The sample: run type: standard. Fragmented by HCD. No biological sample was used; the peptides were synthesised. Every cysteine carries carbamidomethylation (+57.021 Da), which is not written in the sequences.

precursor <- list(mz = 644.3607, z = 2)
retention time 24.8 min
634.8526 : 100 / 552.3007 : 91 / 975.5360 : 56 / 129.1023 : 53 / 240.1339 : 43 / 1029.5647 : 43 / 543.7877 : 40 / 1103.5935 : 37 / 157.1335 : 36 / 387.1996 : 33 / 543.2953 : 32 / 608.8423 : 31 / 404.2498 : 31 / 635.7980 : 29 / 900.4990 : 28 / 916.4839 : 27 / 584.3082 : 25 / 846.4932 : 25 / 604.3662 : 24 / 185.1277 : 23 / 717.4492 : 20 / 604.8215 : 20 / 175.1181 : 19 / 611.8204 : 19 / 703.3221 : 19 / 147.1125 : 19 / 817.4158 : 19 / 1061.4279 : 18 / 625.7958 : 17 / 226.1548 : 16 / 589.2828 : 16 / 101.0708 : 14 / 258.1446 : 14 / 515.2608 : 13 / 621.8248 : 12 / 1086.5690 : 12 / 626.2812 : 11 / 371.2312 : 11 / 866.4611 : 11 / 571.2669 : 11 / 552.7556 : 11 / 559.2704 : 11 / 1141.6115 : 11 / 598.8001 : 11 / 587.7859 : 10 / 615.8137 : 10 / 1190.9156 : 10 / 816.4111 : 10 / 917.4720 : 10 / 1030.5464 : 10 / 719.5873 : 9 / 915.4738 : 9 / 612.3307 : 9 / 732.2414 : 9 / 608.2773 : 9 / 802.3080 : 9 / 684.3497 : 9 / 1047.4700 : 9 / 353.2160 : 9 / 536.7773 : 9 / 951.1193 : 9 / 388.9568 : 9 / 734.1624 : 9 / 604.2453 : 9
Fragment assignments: y1 = 147.1125 | y3 = 404.2498 | y5 = 604.3662 | y6 = 717.4492 | y7 = 846.4932 | y8 = 975.5360 | y9 = 1103.5935 | y9^2 = 552.3007 | y10^2 = 608.8423 | b2 = 185.1277 | b5 = 571.2669 | b6 = 684.3497 | b10 = 1141.6115 | y1-18 = 129.1023 | y2-18 = 258.1446 | y9-17 = 1086.5690 | y9-18^2 = 543.2953 | y9-17^2 = 543.7877 | b8-18 = 866.4611 | a2 = 157.1335 | Q immonium = 101.0708
Candidate: ALQEELTVKEK
Estimated confidence: very high, 99%
Alternative assignments: none in contention
Modifications: none; Chemical formula: C56H98N14O20; Calculated monoisotopic mass: 1286.7082 Da; Share of listed intensity explained: 45%; Precursor neutral mass: 1286.707 Da; Order not fixed by the main ion series: T7-V8, K9-E10